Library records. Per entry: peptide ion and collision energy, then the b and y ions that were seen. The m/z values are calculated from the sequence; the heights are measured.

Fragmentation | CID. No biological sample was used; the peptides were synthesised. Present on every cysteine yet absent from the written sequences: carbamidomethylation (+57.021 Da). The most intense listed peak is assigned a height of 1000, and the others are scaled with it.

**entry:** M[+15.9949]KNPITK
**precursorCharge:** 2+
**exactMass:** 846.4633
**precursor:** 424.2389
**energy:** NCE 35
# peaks
147.113   182 y1 / 229.652   182 y4^2 / 248.160   636 y2 / 276.138   273 b2 / 351.186   364 b6^2 / 361.245   364 y3 / 390.181   455 b3 / 458.297   727 y4
572.340   1000 y5 / 600.317   455 b5 / 700.435   273 y6 / 701.365   364 b6

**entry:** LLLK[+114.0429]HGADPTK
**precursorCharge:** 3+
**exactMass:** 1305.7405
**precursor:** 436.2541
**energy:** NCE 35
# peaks
147.113   20 y1 / 227.175   160 b2 / 340.259   20 b3 / 345.213   400 y3 / 360.232   60 b5^2 / 363.182   30 y7^2 / 424.261   60 b7^2 / 460.240   10 y4
481.775   420 b8^2 / 484.251   110 y8^2 / 540.793   1000 y9^2 / 580.825   40 b10^2 / 588.299   70 y6 / 597.336   340 y10^2 / 725.358   30 y7

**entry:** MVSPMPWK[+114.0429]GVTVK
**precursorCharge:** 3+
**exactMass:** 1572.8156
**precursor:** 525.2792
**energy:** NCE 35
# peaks
231.116   120 b2 / 318.148   30 b3 / 347.229   20 y3 / 373.232   30 y6^2 / 415.201   10 b4 / 446.297   10 y4 / 466.272   90 y7^2 / 503.319   100 y5
514.798   140 y8^2 / 546.241   400 b5 / 580.318   60 y9^2 / 628.845   170 y10^2 / 643.294   20 b6 / 664.828   10 b11^2 / 672.361   1000 y11^2 / 714.362   10 b12^2
721.895   210 y12^2 / 745.457   30 y6 / 1028.589   20 y8

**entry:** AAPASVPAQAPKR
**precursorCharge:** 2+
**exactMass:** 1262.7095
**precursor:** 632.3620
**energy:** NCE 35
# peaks
240.134   40 b3 / 303.214   20 y2 / 311.171   70 b4 / 384.230   20 y7^2 / 398.203   20 b5 / 400.267   40 y3 / 433.764   20 y8^2 / 471.304   30 y4
477.280   50 y9^2 / 497.272   110 b6 / 545.306   50 b12^2 / 561.325   910 y11^2 / 594.325   10 b7 / 596.844   50 y12^2 / 670.399   20 y6 / 767.452   1000 y7
864.457   10 b10 / 866.521   70 y8 / 953.553   80 y9 / 1024.590   30 y10 / 1089.605   30 b12 / 1121.643   10 y11

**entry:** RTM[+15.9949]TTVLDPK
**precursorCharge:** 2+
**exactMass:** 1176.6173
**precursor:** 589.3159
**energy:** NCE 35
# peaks
244.166   470 y2 / 571.345   20 y5 / 819.439   30 b7 / 934.466   1000 b8

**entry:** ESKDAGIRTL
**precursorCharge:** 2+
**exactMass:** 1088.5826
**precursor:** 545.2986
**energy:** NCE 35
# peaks
217.082   16 b2 / 233.150   111 y2 / 345.177   95 b3 / 373.214   32 y7^2 / 389.251   349 y3 / 429.227   111 b8^2 / 437.261   667 y8^2 / 460.204   206 b4
479.751   476 b9^2 / 480.777   1000 y9^2 / 502.335   206 y4 / 531.241   143 b5 / 559.356   683 y5 / 588.262   32 b6 / 630.393   857 y6 / 701.346   32 b7
745.420   730 y7 / 857.448   63 b8 / 873.515   16 y8 / 958.495   32 b9 / 960.547   48 y9

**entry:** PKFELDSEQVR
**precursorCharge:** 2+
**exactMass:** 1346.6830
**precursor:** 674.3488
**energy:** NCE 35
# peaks
226.155   150 b2 / 274.187   40 y2 / 367.177   10 y6^2 / 373.223   60 b3 / 402.246   160 y3 / 409.208   10 b7^2 / 473.729   20 b8^2 / 488.241   40 y8^2
502.266   100 b4 / 531.289   80 y4 / 537.759   30 b9^2 / 561.775   40 y9^2 / 587.293   20 b10^2 / 615.350   220 b5 / 618.321   1000 y5 / 625.822   20 y10^2
730.377   410 b6 / 733.348   540 y6 / 817.409   40 b7 / 846.432   580 y7 / 946.452   100 b8 / 975.474   880 y8 / 1074.510   30 b9 / 1122.543   710 y9
1173.579   90 b10

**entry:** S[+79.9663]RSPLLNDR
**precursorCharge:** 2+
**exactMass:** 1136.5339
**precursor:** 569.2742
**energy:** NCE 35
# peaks
175.119   360 y1 / 290.146   60 y2 / 311.141   10 b5^2 / 324.107   160 b2 / 364.208   40 y6^2 / 367.683   70 b6^2 / 404.189   170 y3 / 411.139   90 b3
424.705   10 b7^2 / 482.218   70 b8^2 / 485.775   1000 y8^2 / 508.192   20 b4 / 517.273   100 y4 / 621.276   40 b5 / 630.357   20 y5 / 727.410   250 y6
734.360   70 b6 / 814.442   380 y7 / 848.403   40 b7 / 963.430   330 b8

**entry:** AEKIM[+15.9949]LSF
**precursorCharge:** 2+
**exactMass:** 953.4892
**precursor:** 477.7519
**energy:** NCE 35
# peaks
166.086   630 y1 / 201.087   270 b2 / 253.118   370 y2 / 295.154   50 b5^2 / 329.182   80 b3 / 351.696   50 b6^2 / 366.202   160 y3 / 377.712   50 y6^2
395.212   850 b7^2 / 442.266   190 b4 / 513.238   100 y4 / 589.301   360 b5 / 626.322   160 y5 / 702.385   480 b6 / 754.417   550 y6 / 789.417   1000 b7
883.459   20 y7